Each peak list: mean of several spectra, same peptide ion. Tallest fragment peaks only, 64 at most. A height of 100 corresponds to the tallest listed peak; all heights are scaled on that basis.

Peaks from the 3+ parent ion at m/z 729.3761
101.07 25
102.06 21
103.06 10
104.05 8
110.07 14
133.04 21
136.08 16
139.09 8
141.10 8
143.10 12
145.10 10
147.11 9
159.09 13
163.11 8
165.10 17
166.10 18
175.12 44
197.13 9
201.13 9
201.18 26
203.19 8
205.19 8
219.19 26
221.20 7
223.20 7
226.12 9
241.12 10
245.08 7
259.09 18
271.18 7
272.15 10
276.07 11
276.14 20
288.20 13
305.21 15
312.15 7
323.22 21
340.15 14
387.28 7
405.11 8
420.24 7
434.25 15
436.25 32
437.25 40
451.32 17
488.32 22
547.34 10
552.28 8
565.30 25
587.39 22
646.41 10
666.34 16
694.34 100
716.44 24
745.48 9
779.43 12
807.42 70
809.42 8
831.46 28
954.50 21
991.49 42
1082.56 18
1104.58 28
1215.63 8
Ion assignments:
175.12 y1
288.20 y2
387.28 y3
488.32 y4
587.39 y5
716.44 y6
831.46 y7
991.49 y8
1104.58 y9
436.25 b1
565.30 b2
694.34 b3
807.42 b4
954.50 b5
1082.56 b6
271.18 y2-NH3
666.34 a3
779.43 a4
201.13 internal-VT
245.08 internal-DE
259.09 internal-EE
276.07 internal-C[Carbamidomethyl]D
276.14 internal-FQ
405.11 internal-C[Carbamidomethyl]DE
101.07 imm. Q
102.06 imm. E
104.05 imm. M
133.04 imm. C(cam)
305.21 cleaved tag
Putative IDs:
* [iTRAQ8plex]-MEEIFQLC[Carbamidomethyl]DEVTVLR [99%]
Modified residues: an iTRAQ 8-plex tag on the N-terminus and carbamidomethylation on C8
Chemical formula: C88[13C]7H156N23[15N]O30S2
Calculated mass: 2185.1066 Da
Matched intensity: 62%
Cleavages seen: 14 of 14
Protein's organism: Escherichia coli
Residues the ladder does not order: none

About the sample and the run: Organism of origin: Escherichia coli. Precursor fragmentation: HCD.